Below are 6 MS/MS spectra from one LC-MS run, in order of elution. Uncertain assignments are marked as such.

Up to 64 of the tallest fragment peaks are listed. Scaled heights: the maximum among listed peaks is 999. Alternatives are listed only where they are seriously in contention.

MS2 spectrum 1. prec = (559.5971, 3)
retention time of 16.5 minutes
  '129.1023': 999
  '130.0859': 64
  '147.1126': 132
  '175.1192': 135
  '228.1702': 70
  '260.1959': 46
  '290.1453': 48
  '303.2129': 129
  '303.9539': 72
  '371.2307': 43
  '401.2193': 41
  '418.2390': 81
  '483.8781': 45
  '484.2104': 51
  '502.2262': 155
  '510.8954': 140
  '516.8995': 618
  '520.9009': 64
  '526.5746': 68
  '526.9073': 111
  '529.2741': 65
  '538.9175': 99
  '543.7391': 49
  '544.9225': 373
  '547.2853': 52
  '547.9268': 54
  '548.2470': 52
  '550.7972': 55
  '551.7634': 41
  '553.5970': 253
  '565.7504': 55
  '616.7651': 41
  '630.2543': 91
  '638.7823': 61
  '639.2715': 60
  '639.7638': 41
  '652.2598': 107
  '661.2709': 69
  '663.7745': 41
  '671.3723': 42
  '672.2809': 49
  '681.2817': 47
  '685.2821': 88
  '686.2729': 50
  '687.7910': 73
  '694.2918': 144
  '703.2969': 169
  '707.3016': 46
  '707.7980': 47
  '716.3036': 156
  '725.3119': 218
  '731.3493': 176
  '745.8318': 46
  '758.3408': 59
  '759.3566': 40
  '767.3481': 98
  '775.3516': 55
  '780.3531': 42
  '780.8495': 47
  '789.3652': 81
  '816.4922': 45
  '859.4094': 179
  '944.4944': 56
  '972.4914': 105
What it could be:
* VKELTYQTEEDRK and a calcium ion in place of two protons (+37.947 Da), position not fixed by the fragments - 90%
Observed mass: 1675.769 Da
What each peak is: 129.10 -> y1-H2O | 130.09 -> y1-NH3 | 147.11 -> y1 | 228.17 -> b2 | 303.21 -> y2 | 401.22 -> y3-NH3 | 418.24 -> y3 | 483.88 -> y11+++ | 484.21 -> y11+++ iso1 | 526.57 -> y12+++ | 526.91 -> y12+++ iso1 | 529.27 -> y4-H2O | 547.29 -> y4 | 553.60 -> parent-H2O+++ | 565.75 -> b9++ | 687.79 -> b11++ | 716.30 -> y11-H2O++ | 725.31 -> y11++ | 759.36 -> y6-H2O | 780.35 -> y12-H2O++ | 780.85 -> y12-NH3++ | 789.37 -> y12++

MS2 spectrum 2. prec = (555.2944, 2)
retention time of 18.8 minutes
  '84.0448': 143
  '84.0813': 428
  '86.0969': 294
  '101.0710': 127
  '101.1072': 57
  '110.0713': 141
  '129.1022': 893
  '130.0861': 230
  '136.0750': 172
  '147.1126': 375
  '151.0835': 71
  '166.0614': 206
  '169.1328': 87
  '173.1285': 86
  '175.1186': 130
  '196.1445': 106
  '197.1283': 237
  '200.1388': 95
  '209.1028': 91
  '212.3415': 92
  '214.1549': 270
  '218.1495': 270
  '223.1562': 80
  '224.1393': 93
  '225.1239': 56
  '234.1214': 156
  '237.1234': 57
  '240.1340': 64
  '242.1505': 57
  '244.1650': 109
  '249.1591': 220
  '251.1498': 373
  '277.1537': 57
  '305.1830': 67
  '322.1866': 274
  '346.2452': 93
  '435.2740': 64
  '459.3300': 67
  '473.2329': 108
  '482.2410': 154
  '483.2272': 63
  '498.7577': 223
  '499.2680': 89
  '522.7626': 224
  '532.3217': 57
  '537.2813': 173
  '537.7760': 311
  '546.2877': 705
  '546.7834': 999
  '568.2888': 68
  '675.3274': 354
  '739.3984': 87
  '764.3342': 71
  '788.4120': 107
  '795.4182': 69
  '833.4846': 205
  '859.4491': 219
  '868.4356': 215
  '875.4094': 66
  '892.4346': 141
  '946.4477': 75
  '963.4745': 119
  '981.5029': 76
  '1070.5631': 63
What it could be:
* QLEEEIKAK and a sodium ion in place of a proton (+21.982 Da), position not fixed by the fragments - 90%
Organism: Mus musculus
Observed mass: 1108.574 Da
What each peak is: 84.04 -> Imm-E-H2O | 84.08 -> Imm-K-NH3 | 86.10 -> Imm-L/I | 101.07 -> a1 | 101.11 -> Imm-K | 129.10 -> y1-H2O | 130.09 -> y1-NH3 | 147.11 -> y1 | 200.14 -> y2-H2O | 214.15 -> a2 | 218.15 -> y2 | 224.14 -> b2-H2O | 225.12 -> b2-NH3 | 242.15 -> b2 | 346.25 -> y3 | 459.33 -> y4 | 473.23 -> b8-H2O++ | 482.24 -> b8++ | 546.29 -> parent-H2O++ | 546.78 -> parent-NH3++ | 739.40 -> y6 | 764.33 -> b6 | 868.44 -> y7 | 875.41 -> b7-NH3 | 892.43 -> b7 | 946.45 -> b8-NH3 | 963.47 -> b8

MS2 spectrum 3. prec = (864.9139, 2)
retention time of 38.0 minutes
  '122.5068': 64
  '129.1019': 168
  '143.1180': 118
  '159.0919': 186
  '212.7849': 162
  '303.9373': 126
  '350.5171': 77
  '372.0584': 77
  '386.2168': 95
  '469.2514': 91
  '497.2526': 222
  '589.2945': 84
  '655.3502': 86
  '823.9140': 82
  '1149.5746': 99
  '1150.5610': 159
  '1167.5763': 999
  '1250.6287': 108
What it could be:
* GIGWM[Oxidation]PNDSVSVNHAK at M+1 - 50%
* GIGW[Oxidation]MPNDSVSVNHAK at M+1 - 10%
* anything else - 40%
These differ only in where the modification sits.
Observed mass: 1727.813 Da (M+1 peak)
What each peak is for the leading candidate: 129.10 -> y1-H2O | 143.12 -> a2 | 159.09 -> Imm-W | 469.25 -> y4 | 497.25 -> b5-CH4SO | 655.35 -> y6 | 1149.57 -> y11-H2O | 1150.56 -> y11-NH3 | 1167.58 -> y11

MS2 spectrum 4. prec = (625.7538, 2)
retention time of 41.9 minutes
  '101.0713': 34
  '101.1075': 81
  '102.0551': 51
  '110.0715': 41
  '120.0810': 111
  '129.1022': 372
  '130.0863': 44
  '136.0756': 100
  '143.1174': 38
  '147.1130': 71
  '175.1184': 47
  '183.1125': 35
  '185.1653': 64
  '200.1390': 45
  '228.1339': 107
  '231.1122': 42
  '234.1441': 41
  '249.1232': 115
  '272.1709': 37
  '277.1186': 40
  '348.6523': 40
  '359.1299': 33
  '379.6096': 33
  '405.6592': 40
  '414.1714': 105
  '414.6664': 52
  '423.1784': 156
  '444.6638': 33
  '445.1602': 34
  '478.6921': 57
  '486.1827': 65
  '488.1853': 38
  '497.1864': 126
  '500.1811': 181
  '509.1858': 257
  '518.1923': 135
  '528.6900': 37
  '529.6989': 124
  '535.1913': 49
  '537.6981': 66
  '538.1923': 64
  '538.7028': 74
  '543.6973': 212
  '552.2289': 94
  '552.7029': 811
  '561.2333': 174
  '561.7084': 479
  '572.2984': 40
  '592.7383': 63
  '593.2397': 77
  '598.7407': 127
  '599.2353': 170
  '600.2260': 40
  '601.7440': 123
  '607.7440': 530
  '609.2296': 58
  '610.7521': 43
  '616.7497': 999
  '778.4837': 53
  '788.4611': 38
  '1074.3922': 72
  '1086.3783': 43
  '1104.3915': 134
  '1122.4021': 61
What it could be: no confident match
Observed mass: 1249.493 Da

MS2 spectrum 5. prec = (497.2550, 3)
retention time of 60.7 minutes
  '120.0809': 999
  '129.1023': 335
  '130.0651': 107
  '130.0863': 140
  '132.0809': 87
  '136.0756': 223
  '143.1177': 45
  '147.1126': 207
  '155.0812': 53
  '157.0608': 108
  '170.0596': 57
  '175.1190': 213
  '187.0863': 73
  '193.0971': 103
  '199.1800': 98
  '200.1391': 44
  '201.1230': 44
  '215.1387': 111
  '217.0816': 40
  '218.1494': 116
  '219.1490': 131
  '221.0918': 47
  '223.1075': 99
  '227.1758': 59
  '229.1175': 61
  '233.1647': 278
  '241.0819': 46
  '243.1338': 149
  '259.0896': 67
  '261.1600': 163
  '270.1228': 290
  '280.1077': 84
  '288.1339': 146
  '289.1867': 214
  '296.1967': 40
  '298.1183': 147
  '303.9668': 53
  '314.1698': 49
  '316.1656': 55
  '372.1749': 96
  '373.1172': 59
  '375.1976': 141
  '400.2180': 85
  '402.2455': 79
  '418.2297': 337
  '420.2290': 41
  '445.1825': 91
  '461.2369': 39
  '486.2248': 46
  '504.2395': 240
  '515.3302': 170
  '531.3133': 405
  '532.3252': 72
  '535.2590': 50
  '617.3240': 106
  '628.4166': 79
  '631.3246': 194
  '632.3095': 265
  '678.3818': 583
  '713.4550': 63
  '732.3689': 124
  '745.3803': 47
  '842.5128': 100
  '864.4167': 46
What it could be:
* GYLGPEQLPDC[Carbamidomethyl]LK - 85%
* anything else - 15%
Observed mass: 1488.743 Da
What each peak is: 129.10 -> y1-H2O | 130.09 -> y1-NH3 | 136.08 -> Imm-Y | 147.11 -> y1 | 193.10 -> a2 | 221.09 -> b2 | 316.17 -> b3-H2O | 420.23 -> y3 | 535.26 -> y4 | 632.31 -> y5 | 745.38 -> y6

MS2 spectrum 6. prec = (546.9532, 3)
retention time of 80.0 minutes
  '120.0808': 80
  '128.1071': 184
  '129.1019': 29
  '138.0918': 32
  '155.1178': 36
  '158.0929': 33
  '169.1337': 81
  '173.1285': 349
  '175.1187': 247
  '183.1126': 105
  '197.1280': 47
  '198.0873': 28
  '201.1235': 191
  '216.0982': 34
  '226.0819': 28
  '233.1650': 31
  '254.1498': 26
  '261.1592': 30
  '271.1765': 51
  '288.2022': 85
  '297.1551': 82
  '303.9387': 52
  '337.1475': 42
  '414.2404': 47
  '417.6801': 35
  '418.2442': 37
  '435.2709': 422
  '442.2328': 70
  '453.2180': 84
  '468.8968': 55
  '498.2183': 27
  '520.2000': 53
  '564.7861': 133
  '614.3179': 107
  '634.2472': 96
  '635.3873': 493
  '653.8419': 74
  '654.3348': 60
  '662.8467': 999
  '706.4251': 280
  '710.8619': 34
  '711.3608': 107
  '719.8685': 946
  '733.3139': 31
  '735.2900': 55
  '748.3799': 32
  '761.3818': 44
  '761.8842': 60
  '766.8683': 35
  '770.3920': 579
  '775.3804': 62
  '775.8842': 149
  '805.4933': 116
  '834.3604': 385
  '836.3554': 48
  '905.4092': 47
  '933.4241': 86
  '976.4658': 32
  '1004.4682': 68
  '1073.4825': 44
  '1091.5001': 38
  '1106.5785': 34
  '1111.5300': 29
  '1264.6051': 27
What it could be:
* VTNPVGEDVASIFLR with a sodium ion in place of a proton (+21.982 Da) (unlocalised) - 90%
Organism: Mus musculus
Observed mass: 1637.838 Da
What each peak is: 120.08 -> Imm-F | 158.09 -> y1-NH3 | 169.13 -> internal PV-CO | 173.13 -> a2 | 175.12 -> y1 | 183.11 -> b2-H2O | 197.13 -> internal PV | 198.09 -> internal TN-H2O | 201.12 -> b2 | 216.10 -> internal TN | 233.17 -> internal IF-CO | 254.15 -> internal PVG | 261.16 -> internal IF | 271.18 -> y2-NH3 | 288.20 -> y2 | 297.16 -> b3-H2O | 418.24 -> y3-NH3 | 435.27 -> y3 | 442.23 -> y12+++ | 520.20 -> internal PVGE[Cation:Na]D | 564.79 -> y10++ | 614.32 -> y11++ | 635.39 -> y5 | 653.84 -> y12-H2O++ | 654.33 -> y12-NH3++ | 662.85 -> y12++ | 706.43 -> y6 | 710.86 -> y13-H2O++ | 711.36 -> y13-NH3++ | 719.87 -> y13++ | 761.38 -> y14-H2O++ | 761.88 -> y14-NH3++ | 770.39 -> y14++ | 805.49 -> y7 | 834.36 -> b8 | 933.42 -> b9 | 976.47 -> a10 | 1004.47 -> b10 | 1073.48 -> b11-H2O | 1091.50 -> b11 | 1111.53 -> y10-NH3

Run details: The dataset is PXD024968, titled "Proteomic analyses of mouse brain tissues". Sample: Mus musculus. Digestion: trypsin. Precursors were fragmented using HCD; instrument: Q Exactive HF.